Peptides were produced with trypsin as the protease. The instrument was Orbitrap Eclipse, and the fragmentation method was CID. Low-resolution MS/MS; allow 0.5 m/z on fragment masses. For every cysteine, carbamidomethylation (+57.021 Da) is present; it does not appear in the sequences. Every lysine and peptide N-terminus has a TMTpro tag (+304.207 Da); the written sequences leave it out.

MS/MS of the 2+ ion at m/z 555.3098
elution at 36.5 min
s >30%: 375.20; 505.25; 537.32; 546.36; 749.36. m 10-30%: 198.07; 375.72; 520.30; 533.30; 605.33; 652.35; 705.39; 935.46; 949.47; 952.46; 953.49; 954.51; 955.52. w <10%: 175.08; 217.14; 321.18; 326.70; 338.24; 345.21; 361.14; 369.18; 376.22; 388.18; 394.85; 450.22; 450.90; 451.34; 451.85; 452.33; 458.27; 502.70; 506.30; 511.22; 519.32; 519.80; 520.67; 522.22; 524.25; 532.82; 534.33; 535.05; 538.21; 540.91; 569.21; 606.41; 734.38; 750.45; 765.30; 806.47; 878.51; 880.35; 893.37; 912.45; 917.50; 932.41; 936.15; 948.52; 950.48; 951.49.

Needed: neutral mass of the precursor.
From (m/z − 1.00728) × 2 we get 1108.605 Da.

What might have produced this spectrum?
AETVTER (0.99)

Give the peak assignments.
546.36 -> p-H2O 2+; 505.25 -> b2; 935.46 -> b6; 705.39 -> b4; 605.33 -> y5; 806.47 -> b5; 175.08 -> y1; 917.50 -> b6-H2O; 388.18 -> y3-NH3; 734.38 -> y6; 506.30 -> b2 iso1

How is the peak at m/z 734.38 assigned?
m/z 734.38 is identified as y6, representing the last 6 residues (ETVTER), charge 1+.